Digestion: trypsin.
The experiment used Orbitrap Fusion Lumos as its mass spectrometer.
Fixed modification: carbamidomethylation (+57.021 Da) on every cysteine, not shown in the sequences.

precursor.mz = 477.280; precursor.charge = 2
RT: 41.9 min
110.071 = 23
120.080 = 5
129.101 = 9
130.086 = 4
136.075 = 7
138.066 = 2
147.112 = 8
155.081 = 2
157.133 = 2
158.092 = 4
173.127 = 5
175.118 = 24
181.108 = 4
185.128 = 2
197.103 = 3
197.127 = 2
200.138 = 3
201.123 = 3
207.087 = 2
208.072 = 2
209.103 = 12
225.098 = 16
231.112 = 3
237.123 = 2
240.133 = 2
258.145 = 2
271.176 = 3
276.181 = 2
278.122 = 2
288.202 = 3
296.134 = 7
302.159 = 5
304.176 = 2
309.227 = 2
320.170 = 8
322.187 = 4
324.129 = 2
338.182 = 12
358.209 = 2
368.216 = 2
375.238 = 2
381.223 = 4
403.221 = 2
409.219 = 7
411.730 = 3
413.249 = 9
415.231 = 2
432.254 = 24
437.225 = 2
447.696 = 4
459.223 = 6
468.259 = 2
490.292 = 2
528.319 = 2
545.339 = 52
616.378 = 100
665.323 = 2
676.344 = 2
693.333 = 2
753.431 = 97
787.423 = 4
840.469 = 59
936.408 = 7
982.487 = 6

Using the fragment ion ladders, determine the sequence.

Precursor at m/z 477.280 and 2+, hence neutral mass 952.545 Da.

y-ion series, C-terminus onward, starting at 19.018 (water plus a proton):
y1 175.118: +156.100 = R
y2 288.202: +113.084 = L/I
y3 375.238: +87.036 = S
y4 432.254: +57.016 = G
y5 545.339: +113.085 = L/I
y6 616.378: +71.039 = A
y7 753.431: +137.053 = H
y8 840.469: +87.038 = S
Mass difference, last y ion to MH+: 113.08 = L/I

b ions read from the N-terminal end; the starting point is a proton (1.007):
b2 201.123: +200.116 = a gap, perhaps L/I + S, or T + V
b3 338.182: +137.059 = H
b4 409.219: +71.037 = A

ISHALGSIR, calculated mass 952.545 Da, is the peptide that was matched. Caveat: nothing in these steps tells L from I.

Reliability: confident, 99%
Annotated peaks: 110.071: imm. H; 157.133: internal-AL-CO; 158.092: y(1)-NH3; 173.127: a(2); 175.118: y(1); 181.108: internal-HA-CO; 185.128: internal-AL; 197.103: internal-SH-CO; 201.123: b(2); 207.087: internal-SH-H2O; 209.103: internal-HA; 225.098: internal-SH; 240.133: internal-LGS-H2O; 258.145: internal-LGS; 271.176: y(2)-NH3; 278.122: internal-SHA-H2O; 288.202: y(2); 296.134: internal-SHA; 320.170: b(3)-H2O; 322.187: internal-HAL; 338.182: b(3); 358.209: y(3)-NH3; 368.216: y(7)-H2O(2+); 375.238: y(3); 381.223: b(8)-H2O(2+); 409.219: b(4); 411.730: y(8)-H2O(2+); 415.231: y(4)-NH3; 432.254: y(4); 528.319: y(5)-NH3; 545.339: y(5); 616.378: y(6); 753.431: y(7); 840.469: y(8)